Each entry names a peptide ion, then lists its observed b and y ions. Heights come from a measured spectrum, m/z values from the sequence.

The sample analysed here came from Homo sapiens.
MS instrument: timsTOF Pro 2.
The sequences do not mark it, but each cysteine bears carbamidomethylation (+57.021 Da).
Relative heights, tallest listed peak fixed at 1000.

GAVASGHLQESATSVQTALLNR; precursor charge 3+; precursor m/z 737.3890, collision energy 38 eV
[228.1343, 246] "b3+"
[299.1714, 393] "b4+"
[386.2034, 428] "b5+"
[402.2459, 271] "y3+"
[443.2249, 226] "b6+"
[475.7382, 277] "b10++"
[515.3300, 56] "y4+"
[519.2542, 284] "b11++"
[554.7727, 267] "b12++"
[586.3671, 702] "y5+"
[605.2966, 226] "b13++"
[687.4148, 1000] "y6+"
[693.3679, 201] "b8+"
[812.8999, 416] "b17++"
[815.4734, 886] "y7+"
[821.4265, 277] "b9+"
[884.4710, 286] "y16++"
[914.5418, 95] "y8+"
[950.4690, 122] "b10+"
[956.4978, 288] "y18++"
[992.0164, 253] "y19++"
[1001.5738, 290] "y9+"
[1037.5011, 81] "b11+"
[1041.5505, 365] "y20++"
[1102.6215, 238] "y10+"
[1108.5382, 153] "b12+"
[1209.5858, 108] "b13+"
[1296.6179, 180] "b14+"
[1395.6863, 184] "b15+"

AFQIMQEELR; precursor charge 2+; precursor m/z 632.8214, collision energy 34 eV
[288.2030, 646] "y2+"
[347.1714, 509] "b3+"
[417.2456, 723] "y3+"
[460.2554, 732] "b4+"
[546.2882, 723] "y4+"
[591.2960, 604] "b5+"
[674.3468, 500] "y5+"
[805.3873, 1000] "y6+"
[848.3971, 118] "b7+"
[918.4713, 691] "y7+"
[977.4397, 386] "b8+"
[1046.5299, 773] "y8+"

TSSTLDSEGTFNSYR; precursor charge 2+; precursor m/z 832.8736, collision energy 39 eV
[276.1190, 686] "b3+"
[338.1823, 246] "y2+"
[377.1667, 492] "b4+"
[425.2143, 480] "y3+"
[490.2508, 409] "b5+"
[539.2573, 1000] "y4+"
[605.2777, 542] "b6+"
[686.3256, 360] "y5+"
[692.3098, 126] "b7+"
[787.3734, 434] "y6+"
[821.3523, 391] "b8+"
[844.3948, 397] "y7+"
[973.4374, 492] "y8+"
[979.4214, 120] "b10+"
[1060.4694, 471] "y9+"
[1175.4963, 268] "y10+"
[1288.5804, 449] "y11+"
[1389.6281, 154] "y12+"
[1476.6602, 332] "y13+"

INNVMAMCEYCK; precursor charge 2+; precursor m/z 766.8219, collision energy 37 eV
[228.1343, 462] "b2+"
[307.1435, 397] "y2+"
[342.1772, 459] "b3+"
[441.2456, 1000] "b4+"
[470.2068, 656] "y3+"
[572.2861, 590] "b5+"
[599.2494, 410] "y4+"
[643.3232, 331] "b6+"
[759.2800, 298] "y5+"
[774.3637, 535] "b7+"
[890.3205, 528] "y6+"
[961.3576, 443] "y7+"
[1092.3981, 485] "y8+"
[1191.4666, 187] "y9+"
[1305.5094, 128] "y10+"
[1419.5524, 305] "y11+"

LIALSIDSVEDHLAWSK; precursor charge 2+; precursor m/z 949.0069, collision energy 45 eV
[234.1448, 509] "y2+"
[298.2125, 1000] "b3+"
[411.2966, 588] "b4+"
[420.2242, 378] "y3+"
[491.2613, 513] "y4+"
[498.3286, 540] "b5+"
[611.4127, 435] "b6+"
[726.4396, 352] "b7+"
[741.4042, 270] "y6+"
[856.4312, 296] "y7+"
[985.4738, 768] "y8+"
[1084.5422, 288] "y9+"
[1156.6096, 270] "b11+"
[1286.6012, 438] "y11+"
[1399.6852, 139] "y12+"
[1406.7526, 356] "b13+"
[1486.7173, 262] "y13+"

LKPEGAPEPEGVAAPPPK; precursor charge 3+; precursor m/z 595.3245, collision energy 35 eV
[341.2183, 460] "y3+"
[438.2711, 526] "y4+"
[481.7689, 680] "y10++"
[525.3031, 437] "b5+"
[553.2798, 302] "b11++"
[580.3453, 419] "y6+"
[596.3402, 402] "b6+"
[679.4138, 395] "y7+"
[736.4352, 1000] "y8+"
[822.4356, 437] "b8+"
[865.4778, 460] "y9+"
[919.4883, 454] "b9+"
[962.5306, 261] "y10+"
[1204.6208, 344] "b12+"
[1275.6580, 533] "b13+"